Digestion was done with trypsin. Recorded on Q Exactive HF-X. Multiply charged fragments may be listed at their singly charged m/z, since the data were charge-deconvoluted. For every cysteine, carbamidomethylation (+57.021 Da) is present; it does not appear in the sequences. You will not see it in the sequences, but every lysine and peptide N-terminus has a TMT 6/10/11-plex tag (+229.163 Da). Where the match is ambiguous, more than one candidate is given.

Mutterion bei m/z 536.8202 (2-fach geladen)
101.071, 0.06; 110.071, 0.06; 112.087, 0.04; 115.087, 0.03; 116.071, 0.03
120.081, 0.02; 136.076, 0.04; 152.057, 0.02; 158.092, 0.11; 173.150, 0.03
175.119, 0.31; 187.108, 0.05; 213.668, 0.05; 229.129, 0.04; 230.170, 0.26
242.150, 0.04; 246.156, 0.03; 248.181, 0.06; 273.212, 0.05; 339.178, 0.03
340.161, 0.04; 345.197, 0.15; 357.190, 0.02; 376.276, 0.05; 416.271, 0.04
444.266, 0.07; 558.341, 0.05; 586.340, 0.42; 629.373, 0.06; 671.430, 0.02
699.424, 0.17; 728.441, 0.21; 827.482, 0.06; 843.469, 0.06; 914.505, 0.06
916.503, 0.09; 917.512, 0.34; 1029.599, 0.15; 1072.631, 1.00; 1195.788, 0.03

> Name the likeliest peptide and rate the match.
DVAAIQAR, near certain, 99%

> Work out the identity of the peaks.
Imm-Q: 101.071
Imm-R-NH3: 112.087
y1-NH3: 158.092
y1: 175.119
y2-NH3: 229.129
tag ion: 230.170
int VAA: 242.150
y2: 246.156
b1: 345.197
y3-NH3: 357.190
a2: 416.271
b2: 444.266
y5: 558.341
b4: 586.340
y6: 629.373
a5: 671.430
b5: 699.424
y7: 728.441
b6: 827.482
precursor: 1072.631

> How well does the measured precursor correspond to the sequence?
Theory gives m/z 536.8193; the error is then +1.8 ppm.

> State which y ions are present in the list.
y1, y2, y5, y6 and y7.